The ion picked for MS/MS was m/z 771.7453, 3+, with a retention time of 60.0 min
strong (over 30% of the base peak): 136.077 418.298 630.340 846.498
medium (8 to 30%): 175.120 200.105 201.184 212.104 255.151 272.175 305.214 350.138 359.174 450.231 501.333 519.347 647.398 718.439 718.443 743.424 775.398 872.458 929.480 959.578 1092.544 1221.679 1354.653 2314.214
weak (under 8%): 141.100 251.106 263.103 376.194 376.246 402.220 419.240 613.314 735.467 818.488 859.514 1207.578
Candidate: [+304.2054]-LTQAQIFDYGEIPNFPR
Posterior probability: 0.99
Molecular formula: C100[13C]7H161N26[15N]O30
Intensity explained: 82%
Backbone bonds with an ion: 15 of 16
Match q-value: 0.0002
Measured neutral mass: 2312.214 Da
Order not fixed by the main ion series: P13-N14
Annotation:
m/z 175.12: y1
m/z 272.18: y2
m/z 419.24: y3
m/z 630.34: y5
m/z 743.42: y6
m/z 872.46: y7
m/z 929.48: y8
m/z 1092.54: y9
m/z 1207.58: y10
m/z 1354.65: y11
m/z 418.30: b1
m/z 519.35: b2
m/z 647.40: b3
m/z 718.44: b4
m/z 846.50: b5
m/z 959.58: b6
m/z 1221.68: b8
m/z 402.22: y3-NH3
m/z 613.31: y5-NH3
m/z 501.33: b2-H2O
m/z 200.11: int QA
m/z 212.10: int PN
m/z 263.10: int FD
m/z 350.14: int YGE
m/z 359.17: int PNF
m/z 136.08: imm(Y)
m/z 305.21: intact tag

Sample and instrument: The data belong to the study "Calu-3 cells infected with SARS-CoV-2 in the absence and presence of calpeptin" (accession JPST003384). organism=Homo sapiens. Conditions of this sample: strain: Calu-3; material: cells. Proteolysis was carried out with trypsin. MS used: TripleTOF 5600.